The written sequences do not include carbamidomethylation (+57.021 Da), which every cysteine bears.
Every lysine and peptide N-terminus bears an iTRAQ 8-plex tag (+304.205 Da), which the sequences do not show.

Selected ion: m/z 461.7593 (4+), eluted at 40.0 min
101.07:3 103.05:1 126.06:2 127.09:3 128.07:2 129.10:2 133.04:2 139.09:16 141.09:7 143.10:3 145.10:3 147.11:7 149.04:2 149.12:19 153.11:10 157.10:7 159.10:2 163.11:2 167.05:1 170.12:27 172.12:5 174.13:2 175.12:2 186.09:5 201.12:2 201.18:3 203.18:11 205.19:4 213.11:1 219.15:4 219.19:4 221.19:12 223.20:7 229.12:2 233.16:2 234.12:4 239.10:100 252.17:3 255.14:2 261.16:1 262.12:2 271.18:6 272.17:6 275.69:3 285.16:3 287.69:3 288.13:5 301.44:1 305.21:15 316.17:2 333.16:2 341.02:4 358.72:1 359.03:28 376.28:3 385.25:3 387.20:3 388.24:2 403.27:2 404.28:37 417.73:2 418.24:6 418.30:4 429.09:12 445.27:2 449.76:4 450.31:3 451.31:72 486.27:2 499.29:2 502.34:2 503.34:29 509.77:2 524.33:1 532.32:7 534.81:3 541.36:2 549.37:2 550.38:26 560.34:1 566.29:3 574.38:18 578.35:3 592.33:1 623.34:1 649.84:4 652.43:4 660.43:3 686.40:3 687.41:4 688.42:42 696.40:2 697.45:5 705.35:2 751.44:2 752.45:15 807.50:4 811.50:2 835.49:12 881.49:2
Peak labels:
175.12  y1
272.17  y2
541.36  y4
271.18  y4++
449.76  y7++
499.29  y8++
534.81  y9++
592.33  y10++
649.84  y11++
418.30  b1
255.14  y2-NH3
524.33  y4-NH3
752.45  y6-NH3
881.49  y7-NH3
705.35  y12-NH3++
101.07  imm. Q
Call: IQDDAVELDLRPR
ID confidence: probable, 90%
Other contenders: none close
Precursor mass error: -1.4 ppm
Share of listed intensity explained: 8%
Bond coverage: 9 of 12
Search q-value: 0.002
Taxon: Penaeus vannamei
Precursor neutral mass: 1843.008 Da
Order not shown by the fragments: E7-D9, L10-R11
Probable co-eluting peptide: VVANFVK, 3+, precursor 462.29. Ions: y2 550.38, b4 688.42, y3 697.45, y4 811.50, b5 835.49

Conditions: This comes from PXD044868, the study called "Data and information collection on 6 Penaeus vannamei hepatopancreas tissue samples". The sample was obtained from Penaeus vannamei. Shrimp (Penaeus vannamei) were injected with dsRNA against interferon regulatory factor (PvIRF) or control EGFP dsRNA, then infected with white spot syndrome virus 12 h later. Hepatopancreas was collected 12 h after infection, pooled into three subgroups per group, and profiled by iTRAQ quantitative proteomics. Sample details: material: hepatopancreas; treatment: white spot syndrome virus infection; time: 12 h post infection. Peptides were generated by digestion with trypsin. Acquisition was done on Q Exactive HF.